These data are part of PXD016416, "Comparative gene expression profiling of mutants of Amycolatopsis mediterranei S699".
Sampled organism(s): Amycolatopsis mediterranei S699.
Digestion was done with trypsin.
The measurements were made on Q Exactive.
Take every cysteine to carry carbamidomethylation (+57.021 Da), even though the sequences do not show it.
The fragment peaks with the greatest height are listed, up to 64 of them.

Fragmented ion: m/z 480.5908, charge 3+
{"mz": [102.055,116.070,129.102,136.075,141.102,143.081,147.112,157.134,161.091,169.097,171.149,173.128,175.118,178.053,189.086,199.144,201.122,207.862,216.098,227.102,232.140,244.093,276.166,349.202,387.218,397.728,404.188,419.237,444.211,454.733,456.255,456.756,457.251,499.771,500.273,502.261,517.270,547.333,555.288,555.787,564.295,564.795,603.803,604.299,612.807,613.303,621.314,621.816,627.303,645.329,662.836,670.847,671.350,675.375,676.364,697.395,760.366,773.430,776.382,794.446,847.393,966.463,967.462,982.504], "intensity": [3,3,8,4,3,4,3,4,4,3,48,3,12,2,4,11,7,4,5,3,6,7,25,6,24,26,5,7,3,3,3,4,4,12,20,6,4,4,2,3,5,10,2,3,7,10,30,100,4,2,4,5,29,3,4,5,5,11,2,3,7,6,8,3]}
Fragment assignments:
102.055,Imm-E
171.149,a(2)
175.118,y(1)
199.144,b(2)
276.166,y(2)
456.255,y(8)^2
499.771,y(9)^2
502.261,y(4)
555.288,y(10)-H2O^2
564.295,y(10)^2
621.314,y(11)^2
670.847,y(12)^2
Putative IDs:
* VVNESGPVRPETR: 0.99
Mods: none
Mass error: -1.6 ppm
Share of listed intensity explained: 28%
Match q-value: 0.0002
Neutral mass: 1438.751 Da
Order taken from the database: G6-R9, P10-E11